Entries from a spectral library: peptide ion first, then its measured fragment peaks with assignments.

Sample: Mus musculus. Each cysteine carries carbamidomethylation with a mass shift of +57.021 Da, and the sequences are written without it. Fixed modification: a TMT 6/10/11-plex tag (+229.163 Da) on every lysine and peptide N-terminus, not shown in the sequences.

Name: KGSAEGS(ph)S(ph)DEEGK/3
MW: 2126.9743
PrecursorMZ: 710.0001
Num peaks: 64
110.072 7
147.077 7
156.124 11
173.150 17
186.154 8
230.171 100 tag ion
248.182 8
262.152 7
278.182 15
280.221 7
352.248 16
366.245 20 b3++
376.277 31 y1
387.767 23
389.215 7
401.764 12 b4++
432.314 14
433.298 61 y2
452.288 22
466.286 33 b5++
494.796 16 b6++
529.308 13 b7-H3PO4++
544.331 9 y3-H2O
557.278 9
562.341 26 y3
563.818 13
587.430 11 b1
611.671 7
621.332 42
630.337 18
638.679 19
644.350 12
644.683 67
647.405 7
650.686 30
656.691 8
660.885 7
673.374 18 y4-H2O
685.854 12
691.385 28 y4
731.484 8 b3
748.452 7
750.376 8
774.526 7 a4
776.449 14
802.522 9 b4
806.413 10 y5
833.470 7
879.957 22
888.461 16
888.962 76
897.466 7
897.968 30
931.565 13 b5
944.456 12
988.590 8 b6
1001.477 14
1045.576 9
1086.540 15
1241.660 7
1345.614 9
1603.791 8
1621.799 23
1639.811 7
Posterior probability: 99%

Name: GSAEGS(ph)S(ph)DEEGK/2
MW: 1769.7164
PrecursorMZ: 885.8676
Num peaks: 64
138.055 5
173.150 6
175.157 4
186.153 5
188.160 8
229.167 4
230.171 100 tag ion
248.181 5
259.197 7 a1
287.192 18 b1
346.229 17 a2
356.214 3 b2-H2O
374.224 27 b2
376.277 18 y1
417.267 18 a3
433.298 39 y2
445.262 23 b3
544.331 6 y3-H2O
546.310 18 a4
562.341 16 y3
574.305 38 b4
631.326 17 b5
673.374 14 y4-H2O
691.384 28 y4
700.348 9 b6-H3PO4
769.370 8
772.885 4
773.894 4
778.885 13
787.384 6
787.891 65
796.896 41
805.901 10
806.408 14 y5
866.387 4
875.432 7 y6-H3PO4
902.408 16
944.455 13
985.444 3
1001.476 15
1013.441 8
1019.488 6
1031.451 4
1112.510 5
1114.489 5
1130.521 5
1142.483 7
1160.495 4
1199.506 4
1201.556 3
1216.531 4
1217.517 8
1345.610 5
1399.634 5
1400.633 7
1402.640 6
1416.647 9
1417.647 17
1418.648 19
1419.655 19
1434.659 4
1435.656 8
1436.659 8
1437.666 10
Posterior probability: 99%